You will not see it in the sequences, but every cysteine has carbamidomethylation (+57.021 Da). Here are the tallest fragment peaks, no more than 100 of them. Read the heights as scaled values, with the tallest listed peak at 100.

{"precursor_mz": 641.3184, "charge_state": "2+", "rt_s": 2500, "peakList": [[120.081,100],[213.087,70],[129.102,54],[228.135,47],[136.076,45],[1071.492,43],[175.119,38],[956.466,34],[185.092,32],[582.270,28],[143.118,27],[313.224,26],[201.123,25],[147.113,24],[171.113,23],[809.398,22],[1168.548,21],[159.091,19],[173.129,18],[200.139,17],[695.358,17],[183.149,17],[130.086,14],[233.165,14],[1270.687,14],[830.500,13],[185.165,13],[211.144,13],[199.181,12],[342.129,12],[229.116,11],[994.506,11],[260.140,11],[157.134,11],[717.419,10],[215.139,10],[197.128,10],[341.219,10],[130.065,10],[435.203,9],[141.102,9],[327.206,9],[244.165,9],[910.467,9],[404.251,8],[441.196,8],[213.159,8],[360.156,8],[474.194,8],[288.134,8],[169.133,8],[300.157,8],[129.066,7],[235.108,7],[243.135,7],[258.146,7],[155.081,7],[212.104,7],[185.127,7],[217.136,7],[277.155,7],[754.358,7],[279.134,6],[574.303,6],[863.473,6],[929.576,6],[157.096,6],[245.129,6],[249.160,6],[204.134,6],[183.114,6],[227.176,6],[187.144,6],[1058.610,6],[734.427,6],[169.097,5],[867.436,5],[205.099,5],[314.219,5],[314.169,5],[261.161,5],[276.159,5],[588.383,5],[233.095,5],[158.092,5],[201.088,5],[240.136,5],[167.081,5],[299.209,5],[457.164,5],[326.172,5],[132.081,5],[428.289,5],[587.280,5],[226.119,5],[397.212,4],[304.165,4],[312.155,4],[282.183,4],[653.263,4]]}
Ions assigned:
- 175.119: y1
- 304.165: y2
- 435.203: y3
- 582.270: y4
- 695.358: y5
- 809.398: y6
- 956.466: y7
- 1071.492: y8
- 1168.548: y9
- 211.144: b2
- 326.172: b3
- 587.280: b5
- 158.092: y1-NH3
- 183.149: a2
- 360.156: internal PDF
- 120.081: immonium F
Candidates:
#1 IPDFNLFMER [99%]
Modifications: none
Calculated mass: 1280.6223 Da
Share of listed intensity explained: 28%
Bonds covered: 9 of 9
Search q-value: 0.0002
Protein match: Sulfotransferase (LOC421740, A0A3Q2U398)
Position in protein: 161-170
Species: Gallus gallus

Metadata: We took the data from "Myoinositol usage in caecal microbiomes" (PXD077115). The sample under study is from Gallus gallus. The sample: material: enrichment culture cell pellet from caecal digesta; treatment: 13C-labelled myo-inositol, 1 mM; dose: 1 mM; time: 8 hour incubation; medium: anaerobic minimal medium, 39 °C. Protease: trypsin. Spectra from Q Exactive HF, fragmentation method HCD.